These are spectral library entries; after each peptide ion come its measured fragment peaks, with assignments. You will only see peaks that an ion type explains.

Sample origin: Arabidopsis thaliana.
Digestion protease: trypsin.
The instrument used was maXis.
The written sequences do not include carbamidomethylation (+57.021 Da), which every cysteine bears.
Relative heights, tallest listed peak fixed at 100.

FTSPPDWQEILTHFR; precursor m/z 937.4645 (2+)
	459.24: 5 = y3
	522.28: 6 = y8^2
	560.29: 14 = y4
	645.30: 4 = b6
	769.89: 100 = y12^2
	813.40: 51 = y13^2
	841.41: 1 = b14-H2O^2
	1043.57: 7 = y8
	1229.65: 9 = y9
	1441.72: 14 = y11
	1538.78: 7 = y12
	1699.82: 4 = b14
Estimated confidence: very high, 99%

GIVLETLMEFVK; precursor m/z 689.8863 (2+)
	215.14: 12 = TL internal
	243.13: 12 = LE internal
	270.18: 66 = b3
	393.25: 32 = y3
	425.23: 8 = y7-H2O^2
	512.31: 20 = b5
	522.29: 25 = y4
	653.33: 51 = y5
	766.42: 47 = y6
	857.48: 24 = b8
	867.46: 79 = y7
	978.50: 15 = y8-H2O
	979.50: 23 = y8-NH3
	996.50: 92 = y8
	1109.59: 100 = y9
	1208.66: 21 = y10
Estimated confidence: very high, 99%